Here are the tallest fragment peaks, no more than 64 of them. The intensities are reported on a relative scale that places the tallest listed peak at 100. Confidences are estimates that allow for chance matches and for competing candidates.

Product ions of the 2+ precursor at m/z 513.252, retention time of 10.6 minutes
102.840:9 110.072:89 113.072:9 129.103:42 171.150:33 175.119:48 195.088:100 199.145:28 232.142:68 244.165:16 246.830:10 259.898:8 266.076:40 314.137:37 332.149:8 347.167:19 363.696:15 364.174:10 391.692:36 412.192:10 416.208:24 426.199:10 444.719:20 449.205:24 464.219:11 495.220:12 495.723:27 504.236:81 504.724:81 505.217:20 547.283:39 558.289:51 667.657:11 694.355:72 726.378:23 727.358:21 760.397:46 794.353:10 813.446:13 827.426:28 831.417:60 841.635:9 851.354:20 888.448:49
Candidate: HGHFTVN(deam)GR 99%
Elemental formula: C44H64N16O13; Calculated mass: 1024.4839 Da; Share of listed intensity explained: 53%; Bond coverage: 7 of 8; Precursor neutral mass: 1024.489 Da; Residues whose order the peaks leave open: T5-V6
Assignments: immonium H = 110.072; y1 = 175.119; b2 = 195.088; y2 = 232.142; b3-H2O = 314.137; b3 = 332.149; y3 = 347.167; y7++ = 416.208; b8++ = 426.199; y8++ = 444.719; p-H2O++ = 504.236; y5 = 547.283; y6 = 694.355; b7 = 794.353; y7 = 831.417; y8 = 888.448

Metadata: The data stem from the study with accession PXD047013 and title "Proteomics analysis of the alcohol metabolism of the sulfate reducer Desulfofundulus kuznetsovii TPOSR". The sample analysed here came from Desulfofundulus sp. TPOSR. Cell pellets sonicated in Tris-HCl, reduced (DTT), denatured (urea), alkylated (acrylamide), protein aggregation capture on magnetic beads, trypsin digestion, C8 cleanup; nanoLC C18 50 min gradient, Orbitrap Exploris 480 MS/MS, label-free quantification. Conditions of this sample: strain: TPOSR (DSM 110707); genome: GCF_011393055.1; material: cells; treatment: lactate (20 mM) as electron donor; time: mid-exponential phase. Protease: trypsin. Run on Orbitrap Exploris 480, fragmented with HCD.